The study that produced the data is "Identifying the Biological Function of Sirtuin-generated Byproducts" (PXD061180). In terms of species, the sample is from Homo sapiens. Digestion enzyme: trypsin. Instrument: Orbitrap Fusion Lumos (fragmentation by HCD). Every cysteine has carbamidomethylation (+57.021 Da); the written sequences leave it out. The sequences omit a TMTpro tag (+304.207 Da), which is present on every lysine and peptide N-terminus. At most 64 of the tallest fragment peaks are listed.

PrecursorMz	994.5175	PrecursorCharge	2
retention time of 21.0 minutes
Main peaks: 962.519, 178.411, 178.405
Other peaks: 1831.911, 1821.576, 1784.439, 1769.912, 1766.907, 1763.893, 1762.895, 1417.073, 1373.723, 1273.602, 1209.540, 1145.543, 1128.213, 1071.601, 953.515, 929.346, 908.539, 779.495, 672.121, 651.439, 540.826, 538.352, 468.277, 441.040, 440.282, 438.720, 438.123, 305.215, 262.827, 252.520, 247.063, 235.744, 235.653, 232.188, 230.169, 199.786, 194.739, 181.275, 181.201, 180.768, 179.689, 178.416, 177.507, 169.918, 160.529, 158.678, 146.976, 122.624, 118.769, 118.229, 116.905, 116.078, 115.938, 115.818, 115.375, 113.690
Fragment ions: 962.519 precursor-CH4SO++ | 440.282 a1 | 468.277 b1 | 908.539 y5 | 779.495 y4 | 1209.540 b7 | 305.215 tag ion | 538.352 y2 | 1273.602 b8-CH4SO | 1145.543 b7-CH4SO | 651.439 y3 | 1373.723 y9 | 1071.601 y6
Suggested sequence: YM[+15.9949]SNTYEQLSK [90%]
Molecular formula: C75[13C]14H140N16[15N]4O28S | Precursor error: -0.7 ppm | Bonds covered: 7 of 10 | Precursor neutral mass: 1987.020 Da | Residues the ladder does not order: S3-T5, S10-K11